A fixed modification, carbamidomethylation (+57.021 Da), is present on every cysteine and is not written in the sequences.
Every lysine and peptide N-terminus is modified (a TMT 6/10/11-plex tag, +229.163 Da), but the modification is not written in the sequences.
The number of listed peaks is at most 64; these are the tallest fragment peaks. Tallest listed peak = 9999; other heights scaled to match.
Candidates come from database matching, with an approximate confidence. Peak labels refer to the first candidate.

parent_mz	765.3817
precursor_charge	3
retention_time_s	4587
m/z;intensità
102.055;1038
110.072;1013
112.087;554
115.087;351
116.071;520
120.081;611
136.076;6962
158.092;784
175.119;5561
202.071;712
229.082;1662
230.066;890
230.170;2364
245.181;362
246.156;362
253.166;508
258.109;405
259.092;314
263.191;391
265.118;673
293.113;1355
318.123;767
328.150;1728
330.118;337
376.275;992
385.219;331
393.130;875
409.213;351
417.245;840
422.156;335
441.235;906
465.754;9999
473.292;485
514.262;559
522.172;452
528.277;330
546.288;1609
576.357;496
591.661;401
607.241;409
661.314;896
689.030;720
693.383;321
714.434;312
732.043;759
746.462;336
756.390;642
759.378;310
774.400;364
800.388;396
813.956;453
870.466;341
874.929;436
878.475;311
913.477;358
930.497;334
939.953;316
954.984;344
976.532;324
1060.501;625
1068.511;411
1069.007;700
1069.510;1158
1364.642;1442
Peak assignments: nothing assigned
Candidate sequences: no peptide assigned
Observed mass: 2293.123 Da

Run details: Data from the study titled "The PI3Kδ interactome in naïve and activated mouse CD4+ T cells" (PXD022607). Organism: Mus musculus. The proteins underwent trypsin digestion. How were the spectra acquired? On Q Exactive Plus, using HCD.